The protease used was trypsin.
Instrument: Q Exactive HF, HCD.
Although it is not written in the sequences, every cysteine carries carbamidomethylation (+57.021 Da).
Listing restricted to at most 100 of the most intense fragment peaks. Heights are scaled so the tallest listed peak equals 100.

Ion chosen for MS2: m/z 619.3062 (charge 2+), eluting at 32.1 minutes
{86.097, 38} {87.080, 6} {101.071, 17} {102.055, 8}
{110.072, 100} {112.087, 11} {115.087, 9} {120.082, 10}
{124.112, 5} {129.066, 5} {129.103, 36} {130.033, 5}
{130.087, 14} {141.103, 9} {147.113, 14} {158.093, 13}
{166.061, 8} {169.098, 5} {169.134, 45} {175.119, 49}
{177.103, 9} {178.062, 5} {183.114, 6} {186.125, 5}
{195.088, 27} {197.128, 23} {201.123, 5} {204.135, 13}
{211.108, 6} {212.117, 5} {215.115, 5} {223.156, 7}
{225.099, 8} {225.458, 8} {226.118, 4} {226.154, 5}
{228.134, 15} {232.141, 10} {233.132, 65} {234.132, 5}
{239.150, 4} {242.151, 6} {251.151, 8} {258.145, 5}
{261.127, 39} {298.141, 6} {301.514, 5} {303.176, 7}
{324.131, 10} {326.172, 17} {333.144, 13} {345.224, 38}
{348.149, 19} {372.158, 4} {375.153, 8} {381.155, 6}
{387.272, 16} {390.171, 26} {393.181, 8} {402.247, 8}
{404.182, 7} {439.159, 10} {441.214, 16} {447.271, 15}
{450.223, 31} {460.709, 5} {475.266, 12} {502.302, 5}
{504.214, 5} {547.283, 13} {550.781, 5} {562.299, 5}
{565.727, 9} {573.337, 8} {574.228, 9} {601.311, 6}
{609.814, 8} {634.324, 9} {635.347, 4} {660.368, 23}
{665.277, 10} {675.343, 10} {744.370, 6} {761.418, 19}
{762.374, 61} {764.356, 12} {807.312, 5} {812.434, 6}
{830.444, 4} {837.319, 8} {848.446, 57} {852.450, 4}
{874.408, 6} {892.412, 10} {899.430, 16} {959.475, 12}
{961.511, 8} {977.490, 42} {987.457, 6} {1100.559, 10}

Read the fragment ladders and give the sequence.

Neutral precursor mass: 1236.598 Da, from m/z 619.3062 at charge 2+.

For the y series, read from the C-terminus and start from water plus a proton (19.018):
y1 175.119: +156.101 = R
y3 387.272: +212.153 = a gap that could be L/I + V
y4 502.302: +115.030 = D
y5 573.337: +71.035 = A
y6 660.368: +87.031 = S
y7 761.418: +101.050 = T
y8 848.446: +87.028 = S
y9 977.490: +129.044 = E
Mass difference, last y ion to MH+: 260.12 = a gap that could be L/I + M(+15.99), or P + Y

b ladder, read from the N-terminal end, beginning with a proton (1.007):
b2 261.127: +260.120 = a gap that could be L/I + M(+15.99), or P + Y
b3 390.171: +129.044 = E
b ion 665.277: +275.106 = a gap that could be M(+15.99) + Q

What the steps support is [260.120]ESTSAD[212.153]R; they leave the rest open.

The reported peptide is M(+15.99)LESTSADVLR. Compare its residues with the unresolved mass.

M(+15.99)L weighs 260.119, for the gap of 260.120.
VL weighs 212.152, for the gap of 212.153.
Its calculated mass is 1236.602 Da, and the precursor gives 1236.598.

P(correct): 90%
Fragment matches: 86.10 (immonium L/I) | 102.06 (immonium E) | 112.09 (immonium R-NH3) | 158.09 (y(1)-NH3) | 175.12 (y(1)) | 197.13 (b(2)-CH4SO) | 233.13 (a(2)) | 261.13 (b(2)) | 326.17 (b(3)-CH4SO) | 372.16 (b(3)-H2O) | 375.15 (internal TSAD) | 387.27 (y(3)) | 390.17 (b(3)) | 502.30 (y(4)) | 573.34 (y(5)) | 660.37 (y(6)) | 665.28 (b(6)) | 761.42 (y(7)) | 830.44 (y(8)-H2O) | 848.45 (y(8)) | 959.48 (y(9)-H2O) | 977.49 (y(9))